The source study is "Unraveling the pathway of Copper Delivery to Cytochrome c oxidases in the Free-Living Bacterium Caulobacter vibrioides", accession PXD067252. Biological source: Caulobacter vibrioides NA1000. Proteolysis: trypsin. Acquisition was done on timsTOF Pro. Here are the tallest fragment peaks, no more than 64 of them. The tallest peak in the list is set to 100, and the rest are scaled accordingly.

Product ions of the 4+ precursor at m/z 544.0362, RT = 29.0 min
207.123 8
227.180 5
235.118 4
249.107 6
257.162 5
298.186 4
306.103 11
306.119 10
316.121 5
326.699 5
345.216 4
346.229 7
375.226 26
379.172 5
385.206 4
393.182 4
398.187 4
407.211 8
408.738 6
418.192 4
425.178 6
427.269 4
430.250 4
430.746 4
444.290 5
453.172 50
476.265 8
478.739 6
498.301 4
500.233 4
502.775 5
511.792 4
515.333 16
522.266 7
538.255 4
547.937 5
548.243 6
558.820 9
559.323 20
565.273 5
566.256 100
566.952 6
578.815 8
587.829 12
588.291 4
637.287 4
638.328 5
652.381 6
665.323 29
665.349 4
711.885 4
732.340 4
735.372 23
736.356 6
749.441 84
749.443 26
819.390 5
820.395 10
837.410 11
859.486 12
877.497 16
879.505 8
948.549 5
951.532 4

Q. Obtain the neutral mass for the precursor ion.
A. From (m/z − 1.00728) × 4 we get 2172.116 Da.

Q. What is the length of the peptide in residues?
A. 21 residues.

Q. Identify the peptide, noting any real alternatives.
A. HDAEIVATYGPAAQPHAVAVR - confident

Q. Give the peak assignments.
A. 566.256: b_5 | 749.441: y_7 | 453.172: b_4 | 665.323: b_6 | 375.226: y_7(2+) | 515.333: y_5 | 877.497: y_8 | 837.410: b_8 | 306.119: b_3-H2O | 558.820: y_11(2+) | 476.265: internal-PHAVA | 578.815: y_12-NH3(2+) | 207.123: internal-PH-CO | 736.356: b_7 | 425.178: a_4 | 652.381: y_6 | 548.243: b_5-H2O | 326.699: y_6(2+) | 819.390: b_8-H2O | 444.290: y_4 | 257.162: y_2-NH3 | 948.549: y_9 | 235.118: internal-PH | 498.301: y_5-NH3 | 427.269: y_4-NH3 | 430.746: y_8-NH3(2+)

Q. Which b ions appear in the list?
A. b4, b5, b6, b7 and b8.

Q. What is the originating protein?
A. GT1 family glyscosyl transferase (CCNA_01055, A0A0H3C5D1), residues 123 to 143.

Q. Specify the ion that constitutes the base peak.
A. The peak at m/z 566.256 belongs to b_5, i.e. the first 5 residues (HDAEI), charge 1+.